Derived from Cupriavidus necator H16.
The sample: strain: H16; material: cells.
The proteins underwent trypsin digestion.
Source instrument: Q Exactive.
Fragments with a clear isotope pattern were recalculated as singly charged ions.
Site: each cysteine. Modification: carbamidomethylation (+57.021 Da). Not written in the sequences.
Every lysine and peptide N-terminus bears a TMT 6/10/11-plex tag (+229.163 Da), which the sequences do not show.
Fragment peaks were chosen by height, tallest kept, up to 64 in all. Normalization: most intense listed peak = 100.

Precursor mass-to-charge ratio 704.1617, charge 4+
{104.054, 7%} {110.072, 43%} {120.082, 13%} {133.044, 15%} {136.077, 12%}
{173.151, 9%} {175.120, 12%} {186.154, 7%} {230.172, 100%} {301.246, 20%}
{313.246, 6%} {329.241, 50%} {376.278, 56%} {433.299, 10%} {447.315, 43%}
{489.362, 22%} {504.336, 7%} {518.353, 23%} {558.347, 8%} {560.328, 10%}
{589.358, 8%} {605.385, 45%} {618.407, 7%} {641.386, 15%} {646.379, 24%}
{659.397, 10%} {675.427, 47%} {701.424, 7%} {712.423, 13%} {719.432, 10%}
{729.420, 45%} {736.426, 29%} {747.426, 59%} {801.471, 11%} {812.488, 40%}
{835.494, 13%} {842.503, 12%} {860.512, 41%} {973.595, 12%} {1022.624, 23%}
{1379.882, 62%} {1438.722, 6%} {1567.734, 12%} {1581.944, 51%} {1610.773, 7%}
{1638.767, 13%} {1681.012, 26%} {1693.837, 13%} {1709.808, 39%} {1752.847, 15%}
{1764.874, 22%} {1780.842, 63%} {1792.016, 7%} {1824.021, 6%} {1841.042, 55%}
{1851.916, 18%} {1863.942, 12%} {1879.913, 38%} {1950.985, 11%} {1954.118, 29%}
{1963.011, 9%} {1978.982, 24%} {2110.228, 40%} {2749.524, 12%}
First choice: VPYGTLLCVSDKPLHGELK - 99%
Calculated mass: 2812.6130 Da; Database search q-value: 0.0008; Organism: Cupriavidus necator; Measured neutral mass: 2812.618 Da; Stretches of unproven order: P2-Y3, S10-D11, P13-L14
Interpreted peaks: 376.278 (y1), 489.362 (y2), 618.407 (y3), 675.427 (y4), 812.488 (y5), 1022.624 (y7), 1379.882 (y8), 1581.944 (y10), 1681.012 (y11), 1841.042 (y12), 1954.118 (y13), 329.241 (b1), 589.358 (b3), 646.379 (b4), 747.426 (b5), 860.512 (b6), 973.595 (b7), 1792.016 (b12), 1824.021 (y12-NH3), 729.420 (b5-H2O), 842.503 (b6-H2O), 301.246 (a1), 719.432 (a5), 560.328 (internal SDK), 659.397 (internal VSDK), 110.072 (imm. H), 133.044 (imm. C(cam)), 136.077 (imm. Y), 230.172 (intact tag)